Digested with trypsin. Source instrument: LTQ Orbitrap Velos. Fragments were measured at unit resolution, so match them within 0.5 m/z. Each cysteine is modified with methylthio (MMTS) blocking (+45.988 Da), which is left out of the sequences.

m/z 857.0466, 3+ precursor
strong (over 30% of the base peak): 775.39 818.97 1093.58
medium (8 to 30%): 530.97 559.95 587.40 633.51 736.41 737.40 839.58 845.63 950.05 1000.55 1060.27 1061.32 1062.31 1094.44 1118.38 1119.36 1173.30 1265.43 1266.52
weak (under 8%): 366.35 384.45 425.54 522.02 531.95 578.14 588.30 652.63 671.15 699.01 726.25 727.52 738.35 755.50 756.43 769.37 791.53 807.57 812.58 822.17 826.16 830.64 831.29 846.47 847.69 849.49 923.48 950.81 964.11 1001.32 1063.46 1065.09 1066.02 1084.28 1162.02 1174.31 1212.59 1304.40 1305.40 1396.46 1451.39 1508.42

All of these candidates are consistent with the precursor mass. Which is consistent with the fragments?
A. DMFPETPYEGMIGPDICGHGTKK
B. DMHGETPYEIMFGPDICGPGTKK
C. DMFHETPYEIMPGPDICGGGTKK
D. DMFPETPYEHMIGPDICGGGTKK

B = DMHGETPYEIMFGPDICGPGTKK.

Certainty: near certain, 99%
Interpreted peaks: 736.41: y7; 849.49: y8 +I; 1061.32: y10 +PD; 1118.38: y11 +G; 559.95: y11++; 1265.43: y12 +F; 1396.46: y13 +M; 755.50: y14++ +I; 950.05: y17++ +PYE; 1000.55: y18++ +T; 1065.09: y19++ +E; 1093.58: y20++ +G; 1162.02: y21++ +H; 775.39: y21+++; 818.97: y22+++ +M; 671.15: b6; 1060.27: b9 +PYE; 1173.30: b10 +I; 1304.40: b11 +M; 652.63: b11++; 1451.39: b12 +F; 726.25: b12++; 1508.42: b13 +G; 831.29: y8-H2O; 530.97: b9++ or y10++; 587.40: y6 or b10++; 633.51: y12++ or y17+++; 737.40: y7 iso1; 1062.31: y10 iso1; 1119.36: y11 iso1; 1174.31: b10 iso1; 1266.52: y12 iso1; 1305.40: b11 iso1